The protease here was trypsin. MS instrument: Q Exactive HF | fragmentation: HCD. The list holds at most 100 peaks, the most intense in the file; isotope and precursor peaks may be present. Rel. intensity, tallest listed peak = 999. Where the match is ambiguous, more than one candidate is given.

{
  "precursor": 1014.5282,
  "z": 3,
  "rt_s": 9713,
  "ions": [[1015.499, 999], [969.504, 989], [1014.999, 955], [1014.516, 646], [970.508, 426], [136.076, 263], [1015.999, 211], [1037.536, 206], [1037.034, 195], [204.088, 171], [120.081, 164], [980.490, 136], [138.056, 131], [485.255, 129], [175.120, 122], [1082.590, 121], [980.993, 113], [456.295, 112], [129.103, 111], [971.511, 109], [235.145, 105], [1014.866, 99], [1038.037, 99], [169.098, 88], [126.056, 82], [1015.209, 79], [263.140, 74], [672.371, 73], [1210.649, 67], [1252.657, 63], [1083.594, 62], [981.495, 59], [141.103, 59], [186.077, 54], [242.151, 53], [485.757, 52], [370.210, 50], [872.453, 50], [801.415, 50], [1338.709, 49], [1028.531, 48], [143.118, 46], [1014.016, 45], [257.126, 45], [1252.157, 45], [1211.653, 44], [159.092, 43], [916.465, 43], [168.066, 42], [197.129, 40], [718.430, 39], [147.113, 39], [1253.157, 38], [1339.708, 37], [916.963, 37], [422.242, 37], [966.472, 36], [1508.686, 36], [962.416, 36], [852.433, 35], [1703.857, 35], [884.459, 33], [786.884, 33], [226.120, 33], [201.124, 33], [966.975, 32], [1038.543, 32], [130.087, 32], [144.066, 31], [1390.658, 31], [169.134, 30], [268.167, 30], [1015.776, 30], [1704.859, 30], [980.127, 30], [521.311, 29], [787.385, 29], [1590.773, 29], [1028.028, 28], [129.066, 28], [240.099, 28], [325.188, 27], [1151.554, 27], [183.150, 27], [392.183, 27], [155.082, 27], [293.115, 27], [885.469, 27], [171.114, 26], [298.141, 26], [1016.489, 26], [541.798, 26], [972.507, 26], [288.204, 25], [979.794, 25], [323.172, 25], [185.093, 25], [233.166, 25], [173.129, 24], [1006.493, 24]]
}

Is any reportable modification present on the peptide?
No modification to report.

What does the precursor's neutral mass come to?
Evaluating 3 × (m/z − 1.00728) gives 3040.563 Da.

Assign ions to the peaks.
175.120 is y1+; 288.204 is y2+; 456.295 is y4+; 672.371 is y6+; 801.415 is y7+; 872.453 is y8+; 969.504 is y9+; 485.255 is y9++; 1082.590 is y10+; 541.798 is y10++; 1210.649 is y11+; 1338.709 is y12+; 981.495 is y27+++; 263.140 is b2+; 392.183 is b3+; 1390.658 is b13+; 1590.773 is b15+; 1703.857 is b16+; 852.433 is b16++; 916.465 is b17++; 980.490 is b18++; 1037.034 is b19++; 786.884 is b15-H2O++; 1028.028 is b19-H2O++; 235.145 is a2+; 141.103 is internal PA-CO; 169.098 is internal PA; 173.129 is internal LS-CO; 201.124 is internal LS; 242.151 is internal LQ; 257.126 is internal QQ; 293.115 is internal YE; 298.141 is internal PAE; 370.210 is internal LQQ; 136.076 is imm. Y; 485.757 is y9++ 13C; 787.385 is b15-H2O++ 13C; 916.963 is b17++ 13C; 970.508 is y9+ 13C; 971.511 is y9+ 13C2; 972.507 is y9+ 13C3; 980.993 is b18++ 13C; 1028.531 is b19-H2O++ 13C; 1037.536 is b19++ 13C; 1038.037 is b19++ 13C2; 1038.543 is b19++ 13C3; 1083.594 is y10+ 13C; 1211.653 is y11+ 13C; 1339.708 is y12+ 13C; 1704.859 is b16+ 13C

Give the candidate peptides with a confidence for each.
{"VYETTSAAESHTLSLLQQLPAESEPALR": "firm"}